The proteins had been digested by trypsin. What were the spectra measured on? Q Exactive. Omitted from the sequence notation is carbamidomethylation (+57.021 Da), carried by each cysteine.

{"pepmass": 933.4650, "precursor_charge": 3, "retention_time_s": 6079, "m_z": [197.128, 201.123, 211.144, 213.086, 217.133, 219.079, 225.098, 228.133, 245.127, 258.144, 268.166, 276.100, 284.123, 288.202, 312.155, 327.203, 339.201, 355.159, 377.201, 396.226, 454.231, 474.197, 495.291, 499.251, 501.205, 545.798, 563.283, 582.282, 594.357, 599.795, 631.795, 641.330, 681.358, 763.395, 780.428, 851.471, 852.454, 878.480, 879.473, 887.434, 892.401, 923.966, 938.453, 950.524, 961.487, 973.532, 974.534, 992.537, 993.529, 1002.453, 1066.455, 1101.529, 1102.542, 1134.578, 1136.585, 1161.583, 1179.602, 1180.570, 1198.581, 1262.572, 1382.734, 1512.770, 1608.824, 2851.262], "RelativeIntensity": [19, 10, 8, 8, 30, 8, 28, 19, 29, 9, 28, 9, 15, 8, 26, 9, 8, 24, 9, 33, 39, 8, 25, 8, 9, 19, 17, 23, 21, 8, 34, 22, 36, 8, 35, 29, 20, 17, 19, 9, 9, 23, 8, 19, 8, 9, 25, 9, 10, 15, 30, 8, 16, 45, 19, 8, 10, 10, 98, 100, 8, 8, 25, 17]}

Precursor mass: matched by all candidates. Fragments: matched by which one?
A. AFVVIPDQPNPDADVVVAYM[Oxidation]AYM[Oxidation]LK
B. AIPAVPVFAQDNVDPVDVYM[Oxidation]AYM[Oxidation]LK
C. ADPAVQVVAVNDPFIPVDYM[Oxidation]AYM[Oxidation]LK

Which one? C, ADPAVQVVAVNDPFIPVDYM[Oxidation]AYM[Oxidation]LK. Matched fragment ions of the b and y series: 1 for A, 2 for B and 13 for C.

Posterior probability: 0.99
Matched peaks:
641.33: y5
1066.46: y8
1262.57: y10
631.80: y10^2
284.12: b3
355.16: b4
454.23: b5
582.28: b6
681.36: b7
780.43: b8
851.47: b9
950.52: b10
1179.60: b12
887.43: y7-CH4SO
1002.45: y8-CH4SO
1101.53: y9-CH4SO
1198.58: y10-CH4SO
599.80: y10-CH4SO^2
763.40: b8-NH3
1161.58: b12-H2O
268.17: internal-PAV
312.16: internal-PVD
327.20: internal-VQV
396.23: internal-PAVQ
474.20: internal-NDPF
495.29: internal-PAVQV
594.36: internal-PAVQVV